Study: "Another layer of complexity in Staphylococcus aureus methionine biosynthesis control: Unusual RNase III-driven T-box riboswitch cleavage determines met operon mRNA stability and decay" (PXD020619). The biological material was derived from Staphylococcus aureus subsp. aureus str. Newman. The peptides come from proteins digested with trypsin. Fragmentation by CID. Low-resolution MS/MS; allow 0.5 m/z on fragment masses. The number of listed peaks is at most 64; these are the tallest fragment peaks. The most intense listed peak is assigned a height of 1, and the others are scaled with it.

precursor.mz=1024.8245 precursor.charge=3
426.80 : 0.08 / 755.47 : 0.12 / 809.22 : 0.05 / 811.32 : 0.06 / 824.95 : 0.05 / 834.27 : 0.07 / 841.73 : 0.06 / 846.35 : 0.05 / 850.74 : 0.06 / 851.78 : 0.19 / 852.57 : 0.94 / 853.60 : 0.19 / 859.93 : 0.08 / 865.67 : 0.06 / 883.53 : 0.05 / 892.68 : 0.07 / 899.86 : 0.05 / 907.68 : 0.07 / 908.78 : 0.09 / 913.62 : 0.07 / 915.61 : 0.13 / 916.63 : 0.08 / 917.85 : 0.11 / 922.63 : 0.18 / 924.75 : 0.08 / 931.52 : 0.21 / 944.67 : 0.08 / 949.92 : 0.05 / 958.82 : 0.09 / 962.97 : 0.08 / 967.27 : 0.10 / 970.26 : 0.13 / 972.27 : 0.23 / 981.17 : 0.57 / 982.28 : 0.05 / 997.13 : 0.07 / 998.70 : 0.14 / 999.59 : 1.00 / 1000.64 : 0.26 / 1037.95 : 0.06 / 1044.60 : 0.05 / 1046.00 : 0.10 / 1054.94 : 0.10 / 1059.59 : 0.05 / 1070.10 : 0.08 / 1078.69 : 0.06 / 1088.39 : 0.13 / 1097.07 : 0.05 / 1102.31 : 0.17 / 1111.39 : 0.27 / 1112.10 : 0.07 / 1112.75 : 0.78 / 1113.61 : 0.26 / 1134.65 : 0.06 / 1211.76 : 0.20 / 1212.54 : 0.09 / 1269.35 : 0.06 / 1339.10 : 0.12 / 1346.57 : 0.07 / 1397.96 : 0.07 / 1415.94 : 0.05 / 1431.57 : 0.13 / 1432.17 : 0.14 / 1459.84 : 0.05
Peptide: IEESDM(+15.99)YLHPDLDTWVIFPWTAGQGK(+8.01)
Assignment confidence: 99%
Molecular formula: C135[13C]6H202N30[15N]2O43S; Calculated monoisotopic mass: 3071.4466 Da; Precursor mass error: +1.6 ppm; Explained intensity: 65%; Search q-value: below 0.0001; Measured neutral mass: 3071.452 Da; Order not shown by the fragments: I1-E2, E3-H9, P10-D11, L12-T14, W20-A22, G23-Q24, G25-K26
Fragment ions: 755.47 y7; 852.57 y8; 426.80 y8 2+; 999.59 y9; 1112.75 y10; 1211.76 y11; 1397.96 y12; 970.26 y17 2+; 1415.94 y24 2+; 1134.65 b9; 1346.57 b11; 931.52 b15 2+; 981.17 b16 2+; 1111.39 b18 2+; 1339.10 b22 2+; 1431.57 b24 2+; 922.63 b15-H2O 2+; 972.27 b16-H2O 2+; 1102.31 b18-H2O 2+; 853.60 y8 isotope; 1000.64 y9 isotope; 1113.61 y10 isotope